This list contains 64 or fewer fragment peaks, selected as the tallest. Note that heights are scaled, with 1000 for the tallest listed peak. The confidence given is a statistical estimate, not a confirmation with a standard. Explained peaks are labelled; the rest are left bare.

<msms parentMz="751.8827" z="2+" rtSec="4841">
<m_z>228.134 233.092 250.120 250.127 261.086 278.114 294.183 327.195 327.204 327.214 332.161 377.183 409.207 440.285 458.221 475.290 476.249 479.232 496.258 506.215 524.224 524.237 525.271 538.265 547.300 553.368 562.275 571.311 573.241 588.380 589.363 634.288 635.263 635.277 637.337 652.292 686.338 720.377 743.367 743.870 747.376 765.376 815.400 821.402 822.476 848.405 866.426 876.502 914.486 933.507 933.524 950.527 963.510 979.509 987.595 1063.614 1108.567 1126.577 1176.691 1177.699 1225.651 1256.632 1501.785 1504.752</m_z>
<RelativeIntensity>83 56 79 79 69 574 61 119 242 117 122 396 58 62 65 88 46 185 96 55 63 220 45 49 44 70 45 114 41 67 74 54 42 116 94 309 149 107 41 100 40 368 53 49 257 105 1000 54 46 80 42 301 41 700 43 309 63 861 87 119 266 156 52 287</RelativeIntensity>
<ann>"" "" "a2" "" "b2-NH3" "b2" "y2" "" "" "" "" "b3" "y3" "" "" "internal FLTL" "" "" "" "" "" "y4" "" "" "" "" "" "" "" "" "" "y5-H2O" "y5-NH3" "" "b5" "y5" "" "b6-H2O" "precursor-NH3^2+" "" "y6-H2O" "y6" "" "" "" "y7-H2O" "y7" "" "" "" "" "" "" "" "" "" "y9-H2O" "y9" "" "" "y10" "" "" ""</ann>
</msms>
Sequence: YNVFLTLQDDFK
Probability: 0.99
Modifications: none
Formula: C71H103N15O21
Bond coverage: 8 of 11
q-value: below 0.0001
Measured neutral mass: 1501.751 Da
Order not fixed by the main ion series: Y1-N2, F4-L5, F11-K12

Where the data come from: The sample comes from Adineta vaga. The sample: material: whole animal soluble protein extract. Digestion protease: trypsin. Instrument: timsTOF Pro.